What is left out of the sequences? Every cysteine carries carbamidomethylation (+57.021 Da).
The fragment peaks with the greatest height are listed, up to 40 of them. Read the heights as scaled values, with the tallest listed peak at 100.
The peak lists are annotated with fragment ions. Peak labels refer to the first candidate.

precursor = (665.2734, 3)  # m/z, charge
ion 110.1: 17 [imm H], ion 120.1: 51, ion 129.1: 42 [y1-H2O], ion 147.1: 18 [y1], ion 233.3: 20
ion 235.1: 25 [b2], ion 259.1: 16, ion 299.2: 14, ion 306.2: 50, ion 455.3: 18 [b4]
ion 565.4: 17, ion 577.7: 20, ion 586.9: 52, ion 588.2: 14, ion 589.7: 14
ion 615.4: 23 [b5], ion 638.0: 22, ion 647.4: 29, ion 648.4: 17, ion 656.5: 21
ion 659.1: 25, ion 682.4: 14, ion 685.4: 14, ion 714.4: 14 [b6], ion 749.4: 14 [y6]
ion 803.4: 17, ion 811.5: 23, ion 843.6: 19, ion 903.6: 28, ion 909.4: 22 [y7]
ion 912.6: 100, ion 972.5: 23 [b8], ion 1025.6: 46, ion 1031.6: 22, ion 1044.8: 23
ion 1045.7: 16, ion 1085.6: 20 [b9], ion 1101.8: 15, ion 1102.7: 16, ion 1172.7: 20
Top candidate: HPGYCVEELCTCGM[+15.9949]HK (confidence 99%)
Explained intensity: 24% | Backbone bonds with an ion: 8 of 15 | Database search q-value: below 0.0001 | Species: Toxoplasma gondii | Neutral mass: 1992.798 Da | Residues the ladder does not order: H1-P2, G3-Y4, T11-H15

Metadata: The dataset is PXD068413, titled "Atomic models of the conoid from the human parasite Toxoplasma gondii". The sample was prepared from Toxoplasma gondii. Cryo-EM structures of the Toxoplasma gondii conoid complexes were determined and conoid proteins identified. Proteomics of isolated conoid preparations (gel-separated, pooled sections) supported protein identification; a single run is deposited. Protease used: trypsin. The spectra were recorded on Orbitrap Eclipse. The fragment scans are low resolution (about ±0.5 m/z).